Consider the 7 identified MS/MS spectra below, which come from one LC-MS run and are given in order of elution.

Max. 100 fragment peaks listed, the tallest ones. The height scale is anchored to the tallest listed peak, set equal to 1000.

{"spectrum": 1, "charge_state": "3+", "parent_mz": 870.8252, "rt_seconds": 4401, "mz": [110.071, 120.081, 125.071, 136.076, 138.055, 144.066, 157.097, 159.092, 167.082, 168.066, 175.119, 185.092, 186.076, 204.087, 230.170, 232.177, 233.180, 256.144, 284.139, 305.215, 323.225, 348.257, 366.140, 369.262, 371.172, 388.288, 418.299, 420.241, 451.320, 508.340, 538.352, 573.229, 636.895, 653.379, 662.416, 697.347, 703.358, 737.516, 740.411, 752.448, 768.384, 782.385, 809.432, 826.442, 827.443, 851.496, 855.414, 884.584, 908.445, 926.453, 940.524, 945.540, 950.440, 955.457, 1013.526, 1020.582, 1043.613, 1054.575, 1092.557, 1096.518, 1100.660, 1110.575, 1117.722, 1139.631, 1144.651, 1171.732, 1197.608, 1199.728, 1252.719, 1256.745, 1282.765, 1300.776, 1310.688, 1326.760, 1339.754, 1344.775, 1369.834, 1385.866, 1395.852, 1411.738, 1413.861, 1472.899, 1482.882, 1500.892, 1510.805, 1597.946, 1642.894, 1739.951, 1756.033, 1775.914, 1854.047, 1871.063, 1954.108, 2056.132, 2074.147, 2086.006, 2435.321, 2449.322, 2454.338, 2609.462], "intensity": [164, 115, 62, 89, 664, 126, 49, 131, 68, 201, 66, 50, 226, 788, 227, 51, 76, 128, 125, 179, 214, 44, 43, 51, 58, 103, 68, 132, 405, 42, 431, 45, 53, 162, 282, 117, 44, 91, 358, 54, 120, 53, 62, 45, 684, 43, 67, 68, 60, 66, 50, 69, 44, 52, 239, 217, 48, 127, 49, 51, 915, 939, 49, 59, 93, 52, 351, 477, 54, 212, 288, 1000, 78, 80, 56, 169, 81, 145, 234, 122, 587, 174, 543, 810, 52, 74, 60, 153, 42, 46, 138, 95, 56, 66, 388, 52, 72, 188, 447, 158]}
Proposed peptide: [TMTpro]-K[TMTpro]FTDVTLSPWSSDSK[TMTpro]
Est. probability: 0.99
Next best: none
Mods: a TMTpro tag on the N-terminus, a TMTpro tag on K1 and a TMTpro tag on K15; Theoretical neutral mass: 2609.4523 Da; Backbone bonds with an ion: 13 of 14; Source protein: Protein Aster-A (Gramd1a, Q3KR56)
Fragment assignments:
* 120.081 = immonium F
* 157.097 = internal SP-CO
* 159.092 = immonium W
* 167.082 = internal SP-H2O
* 185.092 = internal SP
* 256.144 = internal PW-CO
* 284.139 = internal PW
* 305.215 = whole tag
* 369.262 = b1^2+
* 371.172 = internal SPW
* 451.320 = y1
* 538.352 = y2
* 573.229 = internal PWSSD
* 653.379 = y3
* 737.516 = b1
* 740.411 = y4
* 809.432 = y5-H2O
* 827.443 = y5
* 884.584 = b2
* 1013.526 = y6
* 1092.557 = y7-H2O
* 1100.660 = b4
* 1110.575 = y7
* 1171.732 = a5
* 1197.608 = y8
* 1199.728 = b5
* 1282.765 = b6-H2O
* 1300.776 = b6
* 1310.688 = y9
* 1385.866 = a7
* 1395.852 = b7-H2O
* 1411.738 = y10
* 1413.861 = b7
* 1472.899 = a8
* 1482.882 = b8-H2O
* 1500.892 = b8
* 1510.805 = y11
* 1597.946 = b9
* 1871.063 = b11

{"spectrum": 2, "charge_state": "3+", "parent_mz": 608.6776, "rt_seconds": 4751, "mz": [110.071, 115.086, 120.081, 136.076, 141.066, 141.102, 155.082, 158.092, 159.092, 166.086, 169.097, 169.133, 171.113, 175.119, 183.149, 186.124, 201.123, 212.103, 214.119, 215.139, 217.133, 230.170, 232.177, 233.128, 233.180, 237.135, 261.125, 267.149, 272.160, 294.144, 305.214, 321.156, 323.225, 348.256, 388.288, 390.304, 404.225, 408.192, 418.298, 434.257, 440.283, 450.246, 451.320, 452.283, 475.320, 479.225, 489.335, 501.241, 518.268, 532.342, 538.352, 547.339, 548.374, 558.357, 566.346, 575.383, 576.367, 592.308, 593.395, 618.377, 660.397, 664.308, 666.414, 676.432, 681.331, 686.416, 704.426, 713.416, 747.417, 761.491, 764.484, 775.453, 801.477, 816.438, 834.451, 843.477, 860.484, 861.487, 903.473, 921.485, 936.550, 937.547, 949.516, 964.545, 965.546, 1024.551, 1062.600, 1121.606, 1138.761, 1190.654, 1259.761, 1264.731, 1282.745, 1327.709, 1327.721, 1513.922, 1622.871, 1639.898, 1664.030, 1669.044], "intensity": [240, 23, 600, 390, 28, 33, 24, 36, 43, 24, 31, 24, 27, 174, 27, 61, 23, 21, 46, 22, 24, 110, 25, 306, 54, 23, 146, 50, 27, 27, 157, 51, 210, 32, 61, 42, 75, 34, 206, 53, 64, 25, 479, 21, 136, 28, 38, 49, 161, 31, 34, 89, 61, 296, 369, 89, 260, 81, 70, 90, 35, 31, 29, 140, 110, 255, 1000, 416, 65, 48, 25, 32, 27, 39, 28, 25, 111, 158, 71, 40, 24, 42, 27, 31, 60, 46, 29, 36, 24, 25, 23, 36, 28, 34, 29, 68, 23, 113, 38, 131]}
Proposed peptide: [TMTpro]-LGTQPYFFDK[TMTpro]
Est. probability: 0.99
Next best: none
Mods: a TMTpro tag on the N-terminus and a TMTpro tag on K10; Theoretical neutral mass: 1823.0115 Da; Backbone bonds with an ion: 9 of 9; Source protein: Metaxin 2 (Mtx2, A0A8I5ZX94)
Fragment assignments:
* 120.081 = immonium F
* 136.076 = immonium Y
* 233.128 = internal PY-CO
* 261.125 = internal PY
* 305.214 = whole tag
* 390.304 = a1
* 408.192 = internal PYF
* 418.298 = b1
* 451.320 = y1
* 475.320 = b2
* 548.374 = a3
* 558.357 = b3-H2O
* 566.346 = y2
* 576.367 = b3
* 676.432 = a4
* 686.416 = b4-H2O
* 704.426 = b4
* 713.416 = y3
* 801.477 = b5
* 860.484 = y4
* 936.550 = a6
* 964.545 = b6

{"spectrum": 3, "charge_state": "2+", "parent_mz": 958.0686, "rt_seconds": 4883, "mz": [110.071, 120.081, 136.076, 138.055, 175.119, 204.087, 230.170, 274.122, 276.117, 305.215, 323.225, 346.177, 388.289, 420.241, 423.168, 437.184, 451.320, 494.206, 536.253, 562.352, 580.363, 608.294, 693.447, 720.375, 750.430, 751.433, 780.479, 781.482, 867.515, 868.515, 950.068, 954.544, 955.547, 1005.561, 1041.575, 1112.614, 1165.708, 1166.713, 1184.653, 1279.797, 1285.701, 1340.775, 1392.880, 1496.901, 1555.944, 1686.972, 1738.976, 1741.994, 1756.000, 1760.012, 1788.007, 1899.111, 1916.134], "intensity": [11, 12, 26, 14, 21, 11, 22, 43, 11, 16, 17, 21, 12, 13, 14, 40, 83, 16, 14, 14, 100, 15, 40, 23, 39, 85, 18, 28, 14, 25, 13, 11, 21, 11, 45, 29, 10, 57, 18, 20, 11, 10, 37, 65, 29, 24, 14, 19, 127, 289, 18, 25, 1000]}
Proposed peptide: [TMTpro]-DK[TMTpro]VVDLLYWR
Est. probability: 0.90
Next best: none
Mods: a TMTpro tag on the N-terminus and a TMTpro tag on K2; Theoretical neutral mass: 1914.1224 Da; Backbone bonds with an ion: 3 of 9; Source protein: Isoform C of Reticulon-4 (Rtn4, Q9JK11-3)
Fragment assignments:
* 136.076 = immonium Y
* 175.119 = y1
* 305.215 = whole tag
* 420.241 = b1
* 750.430 = y5
* 1165.708 = b5

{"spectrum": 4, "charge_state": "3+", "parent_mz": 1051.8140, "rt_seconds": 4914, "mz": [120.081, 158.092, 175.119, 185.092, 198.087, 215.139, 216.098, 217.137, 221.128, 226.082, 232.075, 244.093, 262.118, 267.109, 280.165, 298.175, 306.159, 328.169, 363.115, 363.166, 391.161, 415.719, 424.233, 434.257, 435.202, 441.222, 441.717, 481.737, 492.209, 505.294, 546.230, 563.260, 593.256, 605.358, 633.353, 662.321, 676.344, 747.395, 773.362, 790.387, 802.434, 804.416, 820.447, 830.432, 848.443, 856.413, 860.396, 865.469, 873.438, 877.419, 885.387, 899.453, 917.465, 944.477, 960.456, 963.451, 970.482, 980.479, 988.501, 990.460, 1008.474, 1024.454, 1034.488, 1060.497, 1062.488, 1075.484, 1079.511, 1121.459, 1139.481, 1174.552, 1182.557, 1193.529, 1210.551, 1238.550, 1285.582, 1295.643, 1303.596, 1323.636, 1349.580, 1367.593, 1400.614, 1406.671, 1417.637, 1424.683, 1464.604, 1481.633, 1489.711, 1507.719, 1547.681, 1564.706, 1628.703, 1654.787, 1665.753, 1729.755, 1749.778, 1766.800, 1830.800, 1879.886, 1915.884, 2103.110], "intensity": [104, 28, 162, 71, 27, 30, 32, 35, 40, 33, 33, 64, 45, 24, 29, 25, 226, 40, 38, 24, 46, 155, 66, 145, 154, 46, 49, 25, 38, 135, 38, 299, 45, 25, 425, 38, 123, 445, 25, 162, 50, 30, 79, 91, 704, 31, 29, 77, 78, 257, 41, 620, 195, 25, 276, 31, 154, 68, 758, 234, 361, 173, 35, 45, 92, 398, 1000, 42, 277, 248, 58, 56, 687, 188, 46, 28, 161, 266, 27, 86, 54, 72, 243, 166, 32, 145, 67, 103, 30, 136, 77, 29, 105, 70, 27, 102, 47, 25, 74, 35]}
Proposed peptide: [TMTpro]-EAQNTC[Carbamidomethyl]AMLTTFNEVDM[Oxidation]SNIQEMR
Est. probability: 0.99
Next best: none
Mods: a TMTpro tag on the N-terminus, carbamidomethylation on C6 and oxidation on M17; Theoretical neutral mass: 3152.4207 Da; Backbone bonds with an ion: 23 of 23; Source protein: Dihydrolipoyllysine-residue succinyltransferase component of 2-oxoglutarate dehydrogenase complex, mitochondrial (Dlst, Q01205)
Fragment assignments:
* 120.081 = immonium F
* 158.092 = y1-NH3
* 175.119 = y1
* 198.087 = internal NT-H2O
* 215.139 = internal LT
* 216.098 = internal NT
* 226.082 = internal NE-H2O
* 232.075 = internal C[Carbamidomethyl]A
* 244.093 = internal NE
* 262.118 = internal FN
* 306.159 = y2
* 363.115 = internal C[Carbamidomethyl]AM
* 363.166 = internal TFN
* 391.161 = internal FNE
* 434.257 = b1
* 435.202 = y3
* 492.209 = internal TFNE
* 505.294 = b2
* 546.230 = y4-NH3
* 563.260 = y4
* 605.358 = a3
* 633.353 = b3
* 676.344 = y5
* 747.395 = b4
* 773.362 = y6-NH3
* 790.387 = y6
* 820.447 = a5
* 830.432 = b5-H2O
* 848.443 = b5
* 860.396 = y7-NH3
* 877.419 = y7
* 960.456 = y8-CH4SO
* 980.479 = a6
* 990.460 = b6-H2O
* 1008.474 = b6
* 1024.454 = y8
* 1062.488 = b7-NH3
* 1075.484 = y9-CH4SO
* 1079.511 = b7
* 1139.481 = y9
* 1174.552 = y10-CH4SO
* 1182.557 = a8
* 1193.529 = b8-NH3
* 1210.551 = b8
* 1238.550 = y10
* 1295.643 = a9
* 1303.596 = y11-CH4SO
* 1323.636 = b9
* 1349.580 = y11-H2O
* 1367.593 = y11
* 1406.671 = b10-H2O
* 1417.637 = y12-CH4SO
* 1424.683 = b10
* 1464.604 = y12-NH3
* 1481.633 = y12
* 1507.719 = b11-H2O
* 1564.706 = y13-CH4SO
* 1628.703 = y13
* 1654.787 = b12-H2O
* 1665.753 = y14-CH4SO
* 1729.755 = y14
* 1766.800 = y15-CH4SO
* 1830.800 = y15
* 1879.886 = y16-CH4SO
* 1915.884 = b14

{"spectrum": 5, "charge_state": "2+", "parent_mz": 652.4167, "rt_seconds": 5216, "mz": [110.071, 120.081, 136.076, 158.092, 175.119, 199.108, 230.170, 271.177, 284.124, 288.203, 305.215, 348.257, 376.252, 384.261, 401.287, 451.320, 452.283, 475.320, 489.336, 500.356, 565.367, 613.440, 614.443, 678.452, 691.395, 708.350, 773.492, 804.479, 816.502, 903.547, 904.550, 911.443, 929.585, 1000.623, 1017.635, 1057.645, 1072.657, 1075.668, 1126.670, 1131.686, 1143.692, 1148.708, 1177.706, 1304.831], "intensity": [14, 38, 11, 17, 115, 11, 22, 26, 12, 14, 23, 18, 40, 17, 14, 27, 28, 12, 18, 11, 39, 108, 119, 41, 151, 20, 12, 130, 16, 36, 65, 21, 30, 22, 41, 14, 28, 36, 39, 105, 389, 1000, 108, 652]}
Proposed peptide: [TMTpro]-ALSDLVLLR
Est. probability: 0.99
Next best: none
Mods: a TMTpro tag on the N-terminus; Theoretical neutral mass: 1302.8196 Da; Backbone bonds with an ion: 7 of 8; Source protein: Synaptic vesicular amine transporter (Slc18a2, Q01827)
Fragment assignments:
* 158.092 = y1-NH3
* 175.119 = y1
* 271.177 = y2-NH3
* 288.203 = y2
* 305.215 = whole tag
* 348.257 = a1
* 376.252 = b1
* 384.261 = y3-NH3
* 401.287 = y3
* 489.336 = b2
* 500.356 = y4
* 613.440 = y5
* 691.395 = b4
* 804.479 = b5
* 903.547 = b6

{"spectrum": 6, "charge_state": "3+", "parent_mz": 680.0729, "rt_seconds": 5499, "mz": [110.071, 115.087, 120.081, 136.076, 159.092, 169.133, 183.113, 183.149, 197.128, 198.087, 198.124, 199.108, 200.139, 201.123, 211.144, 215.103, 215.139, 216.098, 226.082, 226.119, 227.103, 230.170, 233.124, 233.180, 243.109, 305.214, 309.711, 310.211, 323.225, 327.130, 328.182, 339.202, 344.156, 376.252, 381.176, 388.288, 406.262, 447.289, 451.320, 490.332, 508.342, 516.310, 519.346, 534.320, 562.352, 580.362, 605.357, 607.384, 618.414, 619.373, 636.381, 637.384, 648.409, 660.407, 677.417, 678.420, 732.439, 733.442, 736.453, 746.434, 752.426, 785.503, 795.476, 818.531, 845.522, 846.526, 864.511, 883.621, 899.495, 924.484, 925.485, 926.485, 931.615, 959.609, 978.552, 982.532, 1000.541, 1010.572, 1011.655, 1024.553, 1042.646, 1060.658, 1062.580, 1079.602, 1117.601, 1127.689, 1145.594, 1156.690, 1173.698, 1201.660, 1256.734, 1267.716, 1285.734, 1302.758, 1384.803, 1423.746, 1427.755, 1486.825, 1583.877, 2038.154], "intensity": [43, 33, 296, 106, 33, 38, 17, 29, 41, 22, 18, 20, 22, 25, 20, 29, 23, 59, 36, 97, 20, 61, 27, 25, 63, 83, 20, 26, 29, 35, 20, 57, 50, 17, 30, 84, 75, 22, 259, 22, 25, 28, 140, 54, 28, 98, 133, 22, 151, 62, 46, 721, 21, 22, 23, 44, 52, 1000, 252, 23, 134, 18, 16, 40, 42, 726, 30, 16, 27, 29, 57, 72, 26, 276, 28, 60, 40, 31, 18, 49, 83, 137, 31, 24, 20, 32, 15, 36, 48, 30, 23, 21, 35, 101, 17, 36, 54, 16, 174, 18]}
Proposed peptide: [TMTpro]-TLVDLLTNQVGEK[TMTpro]
Est. probability: 0.99
Next best: none
Mods: a TMTpro tag on the N-terminus and a TMTpro tag on K13; Theoretical neutral mass: 2037.1967 Da; Backbone bonds with an ion: 12 of 12
Fragment assignments:
* 197.128 = internal LT-H2O
* 198.087 = internal TN-H2O
* 215.103 = internal VD
* 215.139 = internal LT
* 216.098 = internal TN
* 243.109 = internal NQ
* 305.214 = whole tag
* 344.156 = internal TNQ
* 406.262 = b1
* 451.320 = y1
* 519.346 = b2
* 562.352 = y2-H2O
* 580.362 = y2
* 618.414 = b3
* 619.373 = y3-H2O
* 637.384 = y3
* 733.442 = b4
* 736.453 = y4
* 818.531 = a5
* 846.526 = b5
* 864.511 = y5
* 931.615 = a6
* 959.609 = b6
* 978.552 = y6
* 1042.646 = b7-H2O
* 1060.658 = b7
* 1062.580 = y7-NH3
* 1079.602 = y7
* 1156.690 = b8-H2O
* 1285.734 = b9-NH3
* 1302.758 = b9
* 1384.803 = b10-NH3

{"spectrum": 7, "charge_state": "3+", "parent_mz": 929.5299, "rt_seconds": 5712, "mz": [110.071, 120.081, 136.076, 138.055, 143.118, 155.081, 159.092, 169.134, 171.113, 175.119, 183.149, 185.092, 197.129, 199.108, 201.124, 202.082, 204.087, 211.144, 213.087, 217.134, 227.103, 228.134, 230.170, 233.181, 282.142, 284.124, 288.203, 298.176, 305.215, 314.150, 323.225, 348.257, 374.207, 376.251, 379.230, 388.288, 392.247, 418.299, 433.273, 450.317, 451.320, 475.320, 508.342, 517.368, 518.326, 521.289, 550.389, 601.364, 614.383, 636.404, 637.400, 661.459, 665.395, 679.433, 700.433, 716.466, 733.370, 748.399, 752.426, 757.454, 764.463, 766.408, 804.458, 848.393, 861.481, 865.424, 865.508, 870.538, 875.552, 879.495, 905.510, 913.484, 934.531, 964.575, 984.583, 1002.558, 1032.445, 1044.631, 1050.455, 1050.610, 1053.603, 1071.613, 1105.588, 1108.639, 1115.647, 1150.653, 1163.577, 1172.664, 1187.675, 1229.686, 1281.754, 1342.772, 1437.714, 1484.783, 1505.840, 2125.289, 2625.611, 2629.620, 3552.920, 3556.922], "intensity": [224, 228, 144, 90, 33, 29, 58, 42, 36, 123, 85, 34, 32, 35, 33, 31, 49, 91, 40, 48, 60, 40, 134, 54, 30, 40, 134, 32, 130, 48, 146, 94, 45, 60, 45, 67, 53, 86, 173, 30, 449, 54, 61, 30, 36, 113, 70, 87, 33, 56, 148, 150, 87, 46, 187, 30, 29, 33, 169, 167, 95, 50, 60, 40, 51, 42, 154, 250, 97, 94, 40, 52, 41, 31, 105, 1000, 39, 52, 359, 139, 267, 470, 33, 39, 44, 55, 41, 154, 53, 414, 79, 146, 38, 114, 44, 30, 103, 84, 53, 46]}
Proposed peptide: [TMTpro]-QPAVGINSPLYLGGIPTSTGLSALR
Est. probability: 0.99
Next best: none
Mods: a TMTpro tag on the N-terminus; Theoretical neutral mass: 2785.5663 Da; Backbone bonds with an ion: 17 of 24; Source protein: Slit homolog 3 protein (Slit3, O88280)
Fragment assignments:
* 136.076 = immonium Y
* 143.118 = internal AV-CO
* 171.113 = internal AV
* 175.119 = y1
* 183.149 = internal PL-CO
* 185.092 = internal SP
* 199.108 = internal PT
* 201.124 = internal LS
* 202.082 = internal NS
* 211.144 = internal PL
* 228.134 = internal IN
* 288.203 = y2
* 298.176 = internal SPL
* 305.215 = whole tag
* 374.207 = internal PLY
* 433.273 = b1
* 601.364 = b3
* 700.433 = b4
* 757.454 = b5
* 804.458 = y8
* 870.538 = b6
* 905.510 = y9
* 984.583 = b7
* 1002.558 = y10
* 1053.603 = b8-H2O
* 1071.613 = b8
* 1115.647 = y11
* 1150.653 = b9-H2O
* 1172.664 = y12
* 1229.686 = y13
* 1281.754 = b10
* 1342.772 = y14
* 1505.840 = y15

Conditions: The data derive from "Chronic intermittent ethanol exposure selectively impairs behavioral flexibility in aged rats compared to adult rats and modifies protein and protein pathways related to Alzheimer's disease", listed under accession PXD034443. The sample was taken from Rattus norvegicus. Conditions of this sample: material: hippocampus; time: young adult (8 weeks old at start); tmt mix: ethanol gavage and water gavage rats; fraction: 15. Digestion: trypsin. Mass spectrometer used: Q Exactive HF.